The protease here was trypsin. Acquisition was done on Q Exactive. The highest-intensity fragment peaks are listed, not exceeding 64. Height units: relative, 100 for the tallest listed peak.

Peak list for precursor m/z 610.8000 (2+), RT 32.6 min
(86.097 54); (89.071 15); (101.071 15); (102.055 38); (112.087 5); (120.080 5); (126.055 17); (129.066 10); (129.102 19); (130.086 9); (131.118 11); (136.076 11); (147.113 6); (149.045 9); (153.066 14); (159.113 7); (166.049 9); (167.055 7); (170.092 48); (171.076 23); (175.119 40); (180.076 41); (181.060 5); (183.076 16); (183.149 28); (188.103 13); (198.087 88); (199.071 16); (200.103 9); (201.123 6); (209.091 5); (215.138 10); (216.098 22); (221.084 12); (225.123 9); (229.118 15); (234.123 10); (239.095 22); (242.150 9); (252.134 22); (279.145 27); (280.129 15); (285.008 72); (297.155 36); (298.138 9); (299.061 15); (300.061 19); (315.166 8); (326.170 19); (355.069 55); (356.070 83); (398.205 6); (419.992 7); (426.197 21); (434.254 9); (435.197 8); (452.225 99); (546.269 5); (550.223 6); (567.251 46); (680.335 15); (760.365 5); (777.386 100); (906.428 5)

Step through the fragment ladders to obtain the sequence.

Converting the precursor at m/z 610.8000 (2+) to neutral mass gives 1219.585 Da.

The y series goes from the C-terminus, and its starting value is water plus a proton (19.018):
y1 175.119: +156.101 = R
y3 452.225: +277.106 = a gap (could be N + Y, in either order)
y4 567.251: +115.026 = D
y5 680.335: +113.084 = L/I
y6 777.386: +97.051 = P
y7 906.428: +129.042 = E
End of the y ladder to MH+: 314.16 = a gap (could be K + W, in either order)

b ladder (N-terminus first), start = proton (1.007):
b2 216.098: +215.091 = a gap (could be N + T, or Q + S, in either order)
b3 315.166: +99.068 = V

These singly charged ions give only part of the sequence: {215.091}VEPLD{277.106}R. I and L are not distinguished.

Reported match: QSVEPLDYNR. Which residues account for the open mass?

QS accounts for the 215.091 gap (calc. 215.091).
YN accounts for the 277.106 gap (calc. 277.106).
The peptide's calculated mass is 1219.583 Da.

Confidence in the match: firm
Ions assigned:
175.119: y1
452.225: y3
567.251: y4
680.335: y5
777.386: y6
906.428: y7
216.098: b2
315.166: b3
435.197: y3-NH3
550.223: y4-NH3
760.365: y6-NH3
198.087: b2-H2O
199.071: b2-NH3
297.155: b3-H2O
298.138: b3-NH3
426.197: b4-H2O
101.071: a1
188.103: a2
201.123: internal VE-CO
229.118: internal VE
326.170: internal VEP
86.097: Imm-L/I
102.055: Imm-E
112.087: Imm-R-NH3
136.076: Imm-Y